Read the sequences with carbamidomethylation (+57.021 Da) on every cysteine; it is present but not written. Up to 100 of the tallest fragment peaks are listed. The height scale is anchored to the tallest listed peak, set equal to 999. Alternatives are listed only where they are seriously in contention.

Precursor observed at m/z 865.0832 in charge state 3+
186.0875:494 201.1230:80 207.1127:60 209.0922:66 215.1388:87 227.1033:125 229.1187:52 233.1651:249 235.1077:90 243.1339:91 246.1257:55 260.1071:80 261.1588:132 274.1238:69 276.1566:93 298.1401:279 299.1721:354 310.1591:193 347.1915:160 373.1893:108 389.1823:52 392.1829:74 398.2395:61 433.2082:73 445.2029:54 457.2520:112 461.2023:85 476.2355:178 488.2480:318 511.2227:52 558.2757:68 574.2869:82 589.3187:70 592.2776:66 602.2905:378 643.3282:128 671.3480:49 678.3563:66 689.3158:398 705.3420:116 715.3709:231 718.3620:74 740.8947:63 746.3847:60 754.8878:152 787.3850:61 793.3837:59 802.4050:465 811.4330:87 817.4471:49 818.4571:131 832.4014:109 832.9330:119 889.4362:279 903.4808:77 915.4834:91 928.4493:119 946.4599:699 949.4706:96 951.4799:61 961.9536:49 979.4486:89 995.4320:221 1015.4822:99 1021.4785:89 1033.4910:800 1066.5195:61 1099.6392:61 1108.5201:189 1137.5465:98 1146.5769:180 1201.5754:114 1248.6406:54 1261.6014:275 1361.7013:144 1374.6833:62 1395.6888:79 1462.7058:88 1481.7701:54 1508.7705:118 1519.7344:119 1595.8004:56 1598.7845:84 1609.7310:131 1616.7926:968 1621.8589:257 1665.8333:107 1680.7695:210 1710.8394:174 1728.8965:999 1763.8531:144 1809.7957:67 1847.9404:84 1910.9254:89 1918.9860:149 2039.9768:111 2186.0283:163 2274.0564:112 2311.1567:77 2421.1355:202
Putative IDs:
1) TAFSFEFFPPKTEDGVDNLFER | favoured, 80%
2) other | outside chance, 20%
Observed mass: 2592.228 Da
Fragment ions: 678.3563 is y(5) | 793.3837 is y(6) | 949.4706 is y(8) | 1519.7344 is y(13) | 1616.7926 is y(14) | 1763.8531 is y(15) | 1910.9254 is y(16) | 2039.9768 is y(17) | 2274.0564 is y(19) | 1137.5465 is y(19)++ | 2421.1355 is y(20) | 1598.7845 is y(14)-H2O | 389.1823 is b(4)-H2O

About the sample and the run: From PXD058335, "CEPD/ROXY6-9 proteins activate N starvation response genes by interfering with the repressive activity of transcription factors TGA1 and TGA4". Organism(s): Arabidopsis thaliana. Experimental condition: strain: Col-0; material: root; treatment: biotin 150 µM, 1 h; extract: streptavidin pull-down of biotinylated proteins. Digest: trypsin. Instrument = Q Exactive HF. Fragments with a clear isotope pattern were recalculated as singly charged ions.